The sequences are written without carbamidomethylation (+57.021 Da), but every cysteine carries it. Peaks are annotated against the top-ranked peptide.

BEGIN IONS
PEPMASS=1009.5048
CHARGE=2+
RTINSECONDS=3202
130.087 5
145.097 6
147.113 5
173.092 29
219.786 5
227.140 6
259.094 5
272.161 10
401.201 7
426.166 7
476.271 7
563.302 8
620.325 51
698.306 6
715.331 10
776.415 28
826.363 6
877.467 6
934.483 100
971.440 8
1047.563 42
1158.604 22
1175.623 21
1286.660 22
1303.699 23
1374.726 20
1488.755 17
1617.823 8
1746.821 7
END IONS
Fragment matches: 130.087 -> y1-NH3; 145.097 -> a2; 147.113 -> y1; 173.092 -> b2; 259.094 -> int EE; 272.161 -> b3; 401.201 -> b4; 476.271 -> y4; 563.302 -> y5; 620.325 -> y6; 698.306 -> b7-NH3; 715.331 -> b7; 776.415 -> y8; 826.363 -> b8-NH3; 877.467 -> y9; 934.483 -> y10; 971.440 -> b9; 1047.563 -> y11; 1158.604 -> y12-NH3; 1175.623 -> y12; 1286.660 -> y13-NH3; 1303.699 -> y13; 1374.726 -> y14; 1488.755 -> y15; 1617.823 -> y16
Top hit: TAVEENAQQIGTGVGSSIEK
Conf.: near certain, 99%
Theoretical neutral mass: 2016.9964 Da | Error: -0.7 ppm | Matched intensity: 95% | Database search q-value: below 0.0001 | Protein's organism: Solanum lycopersicum | Neutral mass: 2016.995 Da

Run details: Source species: Solanum lycopersicum. Conditions of this sample: strain: Micro-Tom; material: stamens from 10 mm floral buds. Digestion was done with trypsin. MS/MS acquired on Q Exactive.